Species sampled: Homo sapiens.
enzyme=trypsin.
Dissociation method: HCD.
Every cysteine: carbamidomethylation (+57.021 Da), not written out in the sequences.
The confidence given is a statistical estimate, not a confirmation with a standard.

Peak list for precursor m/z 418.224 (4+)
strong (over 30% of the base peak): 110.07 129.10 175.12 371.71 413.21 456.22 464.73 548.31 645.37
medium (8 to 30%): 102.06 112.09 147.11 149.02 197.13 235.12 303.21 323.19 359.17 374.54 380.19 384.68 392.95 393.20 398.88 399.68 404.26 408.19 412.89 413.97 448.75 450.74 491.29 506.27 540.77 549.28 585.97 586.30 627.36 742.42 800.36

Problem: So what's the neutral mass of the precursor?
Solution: The calculation (m/z − 1.00728) × 4 returns 1668.867 Da.

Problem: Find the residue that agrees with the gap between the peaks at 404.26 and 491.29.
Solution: They sit 87.03 apart, and that matches serine (S) (residue mass 87.03).

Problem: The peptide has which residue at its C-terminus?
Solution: Residue: arginine (R).

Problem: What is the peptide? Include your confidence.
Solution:
1. KGEPHHELPPGSTKR | 0.99

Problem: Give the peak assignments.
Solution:
E immonium: 102.06
H immonium: 110.07
R-NH3 immonium: 112.09
y1+: 175.12
int. PH: 235.12
y2+: 303.21
y6++: 323.19
y7++: 371.71
y10+++: 374.54
int. HEL: 380.19
b7-NH3++: 399.68
y3+: 404.26
b7++: 408.19
parent-NH3++++: 413.97
b8-NH3++: 456.22
b8++: 464.73
y4+: 491.29
y5+: 548.31
b5+: 549.28
y6-H2O+: 627.36
y6+: 645.37
y7+: 742.42